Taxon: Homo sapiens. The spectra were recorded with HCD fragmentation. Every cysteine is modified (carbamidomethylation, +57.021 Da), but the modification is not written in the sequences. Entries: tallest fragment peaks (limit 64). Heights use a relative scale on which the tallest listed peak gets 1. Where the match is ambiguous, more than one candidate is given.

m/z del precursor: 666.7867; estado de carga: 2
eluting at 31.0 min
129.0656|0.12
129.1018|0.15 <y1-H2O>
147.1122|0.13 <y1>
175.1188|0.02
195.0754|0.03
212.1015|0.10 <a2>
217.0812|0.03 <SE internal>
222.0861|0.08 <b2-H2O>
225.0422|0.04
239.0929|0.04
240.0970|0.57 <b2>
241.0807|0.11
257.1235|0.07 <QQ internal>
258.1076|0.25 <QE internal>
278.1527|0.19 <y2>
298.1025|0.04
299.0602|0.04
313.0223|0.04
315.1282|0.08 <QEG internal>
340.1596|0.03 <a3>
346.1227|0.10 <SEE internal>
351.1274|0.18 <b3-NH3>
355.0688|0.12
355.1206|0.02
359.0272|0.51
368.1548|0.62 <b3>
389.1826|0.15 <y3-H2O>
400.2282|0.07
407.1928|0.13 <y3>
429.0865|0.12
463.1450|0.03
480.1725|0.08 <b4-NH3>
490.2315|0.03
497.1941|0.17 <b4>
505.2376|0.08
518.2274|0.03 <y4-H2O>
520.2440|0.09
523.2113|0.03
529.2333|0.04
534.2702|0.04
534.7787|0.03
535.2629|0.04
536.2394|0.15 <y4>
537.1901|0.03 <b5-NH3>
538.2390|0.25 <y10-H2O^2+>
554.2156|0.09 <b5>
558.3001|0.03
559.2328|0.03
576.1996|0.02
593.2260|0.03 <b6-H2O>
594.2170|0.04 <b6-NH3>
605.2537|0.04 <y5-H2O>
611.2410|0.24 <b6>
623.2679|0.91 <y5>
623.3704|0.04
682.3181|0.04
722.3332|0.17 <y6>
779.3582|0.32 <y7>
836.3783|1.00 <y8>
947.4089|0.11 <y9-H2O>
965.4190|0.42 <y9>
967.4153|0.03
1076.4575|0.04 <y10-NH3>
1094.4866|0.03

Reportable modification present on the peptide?
Yes, cyclisation to pyroglutamate on the N-terminus.

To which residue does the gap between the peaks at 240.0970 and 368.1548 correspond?
Observed difference: 128.0578. Matching residue: glutamine (Q). Residue mass: 128.0586.

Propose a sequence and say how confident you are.
(-17.03)-QQQEGGVSEEMK
Match probability: 99%

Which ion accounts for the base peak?
The ion observed at m/z 836.3783 is y8. It represents the last 8 residues (GGVSEEMK), charge 1+.

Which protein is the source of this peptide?
Raftlin (RFTN1, Q14699), residues 498 to 509.

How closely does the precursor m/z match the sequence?
theoretical_mz=666.7904; error=-5.6 ppm.